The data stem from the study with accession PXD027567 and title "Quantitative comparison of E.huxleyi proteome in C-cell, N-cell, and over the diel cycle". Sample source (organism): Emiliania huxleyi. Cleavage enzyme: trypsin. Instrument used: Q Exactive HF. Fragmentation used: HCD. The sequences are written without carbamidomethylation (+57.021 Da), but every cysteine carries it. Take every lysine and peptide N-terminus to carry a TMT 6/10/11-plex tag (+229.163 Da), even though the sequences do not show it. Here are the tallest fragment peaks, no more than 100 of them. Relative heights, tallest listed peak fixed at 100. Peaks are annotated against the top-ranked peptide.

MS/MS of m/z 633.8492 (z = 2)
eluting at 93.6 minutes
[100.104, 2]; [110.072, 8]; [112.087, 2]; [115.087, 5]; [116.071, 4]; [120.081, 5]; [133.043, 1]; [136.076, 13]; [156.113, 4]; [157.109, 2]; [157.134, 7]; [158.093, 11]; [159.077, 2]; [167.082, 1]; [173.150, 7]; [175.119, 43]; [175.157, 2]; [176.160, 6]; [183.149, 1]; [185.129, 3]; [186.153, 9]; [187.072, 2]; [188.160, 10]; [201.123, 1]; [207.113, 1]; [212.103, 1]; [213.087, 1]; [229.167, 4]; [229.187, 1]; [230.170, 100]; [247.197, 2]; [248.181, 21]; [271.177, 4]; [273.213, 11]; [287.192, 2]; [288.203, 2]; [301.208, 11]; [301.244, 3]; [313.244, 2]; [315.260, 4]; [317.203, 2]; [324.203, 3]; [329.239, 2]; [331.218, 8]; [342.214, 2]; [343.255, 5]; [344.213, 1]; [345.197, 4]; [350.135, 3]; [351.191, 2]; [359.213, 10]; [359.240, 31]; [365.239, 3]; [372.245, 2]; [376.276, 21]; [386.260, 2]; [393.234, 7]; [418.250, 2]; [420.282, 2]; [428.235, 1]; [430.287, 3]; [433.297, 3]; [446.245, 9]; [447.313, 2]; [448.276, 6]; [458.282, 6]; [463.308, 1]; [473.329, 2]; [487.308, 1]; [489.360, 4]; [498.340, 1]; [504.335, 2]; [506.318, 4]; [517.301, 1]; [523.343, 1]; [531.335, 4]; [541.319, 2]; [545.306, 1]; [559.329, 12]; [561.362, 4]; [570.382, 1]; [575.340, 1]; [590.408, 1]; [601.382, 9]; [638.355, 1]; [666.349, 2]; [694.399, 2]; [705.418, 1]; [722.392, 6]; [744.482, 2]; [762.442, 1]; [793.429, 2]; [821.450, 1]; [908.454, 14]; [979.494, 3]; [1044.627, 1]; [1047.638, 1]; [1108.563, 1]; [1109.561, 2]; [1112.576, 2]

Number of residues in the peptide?
Number of residues: 9.

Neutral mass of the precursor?
Subtract 1.00728 from the m/z and multiply the result by 2: 1265.684 Da.

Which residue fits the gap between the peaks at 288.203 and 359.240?
That is a gap of 71.037, so it matches alanine (A) (residue mass 71.037).

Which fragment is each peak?
112.087 imm(R-NH3)
136.076 imm(Y)
157.109 y1-H2O
158.093 y1-NH3
175.119 y1
230.170 intact tag
271.177 y2-NH3
288.203 y2
331.218 a1
342.214 y3-NH3
350.135 internal-YAD
359.213 b1
359.240 y3
418.250 a2
428.235 b2-H2O
446.245 b2
531.335 a3
541.319 b3-H2O
545.306 y5
559.329 b3
694.399 a4
722.392 b4
793.429 b5
821.450 y7
908.454 b6
979.494 b7

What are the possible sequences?
#1 ESLYADAIR, probability 99%

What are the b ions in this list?
b1, b2, b3, b4, b5, b6 and b7.

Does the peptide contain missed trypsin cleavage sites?
Zero.

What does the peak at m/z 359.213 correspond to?
The annotation at m/z 359.213 is b1, which stands for the first residue (E), charge 1+.